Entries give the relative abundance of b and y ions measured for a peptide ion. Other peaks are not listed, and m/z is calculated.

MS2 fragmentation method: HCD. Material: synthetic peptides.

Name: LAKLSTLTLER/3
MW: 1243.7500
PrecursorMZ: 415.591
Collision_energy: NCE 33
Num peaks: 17
175.119 31 y(1)
185.128 11 b(2)
209.126 3 y(3)^2+
259.650 5 y(4)^2+
304.162 24 y(2)
313.223 6 b(3)
417.246 43 y(3)
426.307 8 b(4)
513.340 4 b(5)
518.293 100 y(4)
530.822 4 y(9)^2+
566.340 3 y(10)^2+
614.387 14 b(6)
631.377 10 y(5)
727.471 2 b(7)
819.457 8 y(7)
932.541 7 y(8)

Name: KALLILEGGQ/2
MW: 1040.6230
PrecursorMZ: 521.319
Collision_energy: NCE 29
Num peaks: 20
147.076 77 y(1)
200.139 4 b(2)
204.098 33 y(2)
261.119 57 y(3)
313.223 19 b(3)
326.741 2 b(6)^2+
390.162 34 y(4)
391.263 4 b(7)^2+
419.773 5 b(8)^2+
426.307 48 b(4)
448.284 2 b(9)^2+
503.246 92 y(5)
539.392 100 b(5)
616.330 23 y(6)
652.476 36 b(6)
729.414 6 y(7)
781.518 37 b(7)
838.540 15 b(8)
842.498 1 y(8)
895.561 29 b(9)

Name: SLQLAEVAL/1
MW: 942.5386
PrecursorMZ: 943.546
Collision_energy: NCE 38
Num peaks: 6
201.123 65 b(2)
203.139 5 y(2)
329.182 100 b(3)
442.266 25 b(4)
513.303 11 b(5)
642.346 6 b(6)

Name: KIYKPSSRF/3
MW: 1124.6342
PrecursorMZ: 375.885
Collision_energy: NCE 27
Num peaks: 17
166.086 1 y(1)
242.186 1 b(2)
267.176 1 b(4)^2+
297.156 30 y(5)^2+
315.702 1 b(5)^2+
322.187 1 y(2)
361.203 19 y(6)^2+
405.250 4 b(3)
409.219 7 y(3)
442.735 14 y(7)^2+
480.785 1 b(8)^2+
496.251 27 y(4)
499.277 34 y(8)^2+
533.345 3 b(4)
593.304 100 y(5)
721.399 10 y(6)
884.462 3 y(7)

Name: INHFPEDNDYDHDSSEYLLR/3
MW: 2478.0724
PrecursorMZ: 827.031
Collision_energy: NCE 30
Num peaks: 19
175.119 12 y(1)
228.134 3 b(2)
365.193 45 b(3)
512.262 15 b(4)
560.275 8 y(9)^2+
564.350 4 y(4)
617.789 2 y(10)^2+
699.320 4 y(11)^2+
780.425 4 y(6)
813.855 12 y(13)^2+
867.457 23 y(7)
871.369 9 y(14)^2+
935.890 7 y(15)^2+
982.484 27 y(8)
984.416 100 y(16)^2+
1057.951 23 y(17)^2+
1119.543 22 y(9)
1234.570 10 y(10)
1397.633 4 y(11)

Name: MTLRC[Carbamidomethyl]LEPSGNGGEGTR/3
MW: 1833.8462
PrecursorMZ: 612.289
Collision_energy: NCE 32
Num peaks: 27
175.119 8 y(1)
233.095 11 b(2)
276.167 2 y(2)
331.659 4 b(5)^2+
333.188 18 y(3)
388.201 4 b(6)^2+
452.723 8 b(7)^2+
462.231 5 y(4)
466.215 60 y(10)^2+
501.249 4 b(8)^2+
502.281 6 b(4)
519.252 13 y(5)
573.276 1 b(10)^2+
576.274 34 y(6)
662.311 11 b(5)
690.317 18 y(7)
745.344 5 y(14)^2+
747.338 43 y(8)
775.395 27 b(6)
801.886 13 y(15)^2+
834.370 43 y(9)
852.410 11 y(16)^2+
904.438 100 b(7)
931.423 82 y(10)
1060.465 4 y(11)
1088.523 2 b(9)
1145.544 3 b(10)

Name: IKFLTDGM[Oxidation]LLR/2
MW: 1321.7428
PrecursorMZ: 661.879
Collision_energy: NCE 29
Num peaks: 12
175.119 7 y(1)
242.186 39 b(2)
288.203 1 y(2)
389.255 26 b(3)
401.287 1 y(3)
502.339 6 b(4)
605.337 58 y(10)^2+
605.344 58 y(5)
720.371 13 y(6)
821.419 39 y(7)
934.503 38 y(8)
1081.571 100 y(9)

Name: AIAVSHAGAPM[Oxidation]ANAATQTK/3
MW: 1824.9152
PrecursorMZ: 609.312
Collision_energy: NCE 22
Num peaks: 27
185.128 27 b(2)
256.166 7 b(3)
355.234 3 b(4)
367.196 3 y(7)^2+
402.714 3 y(8)^2+
438.240 7 b(10)^2+
477.267 9 y(4)
511.758 22 b(11)^2+
524.758 62 y(10)^2+
547.277 10 b(12)^2+
548.304 19 y(5)
560.277 4 y(11)^2+
604.298 29 b(13)^2+
619.341 15 y(6)
639.817 19 b(14)^2+
675.335 3 b(15)^2+
707.383 3 b(8)
733.384 16 y(7)
736.352 15 y(15)^2+
778.421 42 b(9)
785.886 15 y(16)^2+
789.888 4 b(17)^2+
804.421 17 y(8)
821.404 100 y(17)^2+
951.456 3 y(9)
1022.509 3 b(11)
1048.509 3 y(10)

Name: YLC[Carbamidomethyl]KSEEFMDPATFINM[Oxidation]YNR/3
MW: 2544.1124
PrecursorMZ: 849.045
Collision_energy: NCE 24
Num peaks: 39
175.119 7 y(1)
277.155 14 b(2)
289.162 9 y(2)
357.155 2 y(5)^2+
413.697 7 y(6)^2+
437.185 9 b(3)
452.225 16 y(3)
455.702 3 b(7)^2+
487.232 12 y(7)^2+
529.237 8 b(8)^2+
537.755 11 y(8)^2+
565.280 3 b(4)
594.757 4 b(9)^2+
599.261 11 y(4)
621.800 100 y(10)^2+
652.270 34 b(10)^2+
679.314 11 y(11)^2+
700.797 8 b(11)^2+
713.304 69 y(5)
736.315 10 b(12)^2+
781.355 6 b(6)
786.839 17 b(13)^2+
826.388 60 y(6)
860.373 7 b(14)^2+
910.398 20 b(7)
916.915 6 b(15)^2+
973.456 60 y(7)
990.927 3 y(16)^2+
1047.454 4 b(17)^2+
1057.466 24 b(8)
1074.504 48 y(8)
1134.990 6 y(18)^2+
1145.541 10 y(9)
1188.506 21 b(9)
1242.594 45 y(10)
1303.533 74 b(10)
1357.620 11 y(11)
1471.623 6 b(12)
1572.671 4 b(13)

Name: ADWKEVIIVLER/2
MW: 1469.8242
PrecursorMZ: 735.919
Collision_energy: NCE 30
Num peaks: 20
175.119 9 y(1)
187.071 1 b(2)
304.162 3 y(2)
373.151 10 b(3)
417.246 7 y(3)
501.246 5 b(4)
516.314 14 y(4)
549.848 26 y(9)^2+
629.398 22 y(5)
630.288 17 b(5)
642.887 40 y(10)^2+
700.401 5 y(11)^2+
729.357 12 b(6)
742.482 46 y(6)
841.551 54 y(7)
955.525 4 b(8)
970.593 100 y(8)
1054.593 2 b(9)
1098.688 19 y(9)
1284.767 2 y(10)

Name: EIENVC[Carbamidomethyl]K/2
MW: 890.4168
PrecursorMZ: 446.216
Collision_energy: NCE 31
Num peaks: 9
147.113 42 y(1)
243.134 9 b(2)
307.143 100 y(2)
325.152 13 y(5)^2+
381.694 5 y(6)^2+
406.212 32 y(3)
520.255 66 y(4)
649.297 98 y(5)
762.381 6 y(6)